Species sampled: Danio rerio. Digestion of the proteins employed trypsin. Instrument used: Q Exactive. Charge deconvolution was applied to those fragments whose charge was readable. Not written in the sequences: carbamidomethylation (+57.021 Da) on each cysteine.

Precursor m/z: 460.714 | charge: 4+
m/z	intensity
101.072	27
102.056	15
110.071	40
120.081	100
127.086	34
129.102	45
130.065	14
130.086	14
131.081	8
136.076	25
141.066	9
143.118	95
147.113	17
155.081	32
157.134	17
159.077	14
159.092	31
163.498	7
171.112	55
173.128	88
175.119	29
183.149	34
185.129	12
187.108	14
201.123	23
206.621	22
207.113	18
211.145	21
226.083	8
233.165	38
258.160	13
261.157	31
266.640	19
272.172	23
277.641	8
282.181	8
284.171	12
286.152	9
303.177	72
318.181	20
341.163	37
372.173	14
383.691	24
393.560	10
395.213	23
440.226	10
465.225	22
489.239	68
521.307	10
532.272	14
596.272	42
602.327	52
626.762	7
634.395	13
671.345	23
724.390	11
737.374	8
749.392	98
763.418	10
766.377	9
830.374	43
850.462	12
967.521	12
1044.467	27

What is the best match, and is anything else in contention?
GPWVNQNDVSFHHM[+15.9949]R (99%)

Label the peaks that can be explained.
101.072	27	Imm-Q
102.056	15	unknown
110.071	40	Imm-H
120.081	100	Imm-F
127.086	34	a2
129.102	45	unknown
130.065	14	unknown
130.086	14	unknown
131.081	8	unknown
136.076	25	unknown
141.066	9	unknown
143.118	95	unknown
147.113	17	unknown
155.081	32	b2
157.134	17	unknown
159.077	14	unknown
159.092	31	Imm-W
163.498	7	unknown
171.112	55	unknown
173.128	88	unknown
175.119	29	y1
183.149	34	unknown
185.129	12	unknown
187.108	14	unknown
201.123	23	unknown
206.621	22	unknown
207.113	18	unknown
211.145	21	unknown
226.083	8	unknown
233.165	38	unknown
258.160	13	unknown
261.157	31	unknown
266.640	19	unknown
272.172	23	unknown
277.641	8	unknown
282.181	8	unknown
284.171	12	unknown
286.152	9	unknown
303.177	72	unknown
318.181	20	unknown
341.163	37	b3
372.173	14	y5++
383.691	24	unknown
393.560	10	unknown
395.213	23	y3-CH4SO
440.226	10	b4
465.225	22	y7++
489.239	68	unknown
521.307	10	unknown
532.272	14	y4-CH4SO
596.272	42	y4
602.327	52	unknown
626.762	7	unknown
634.395	13	unknown
671.345	23	unknown
724.390	11	unknown
737.374	8	unknown
749.392	98	unknown
763.418	10	unknown
766.377	9	y6-CH4SO
830.374	43	y6
850.462	12	unknown
967.521	12	unknown
1044.467	27	y8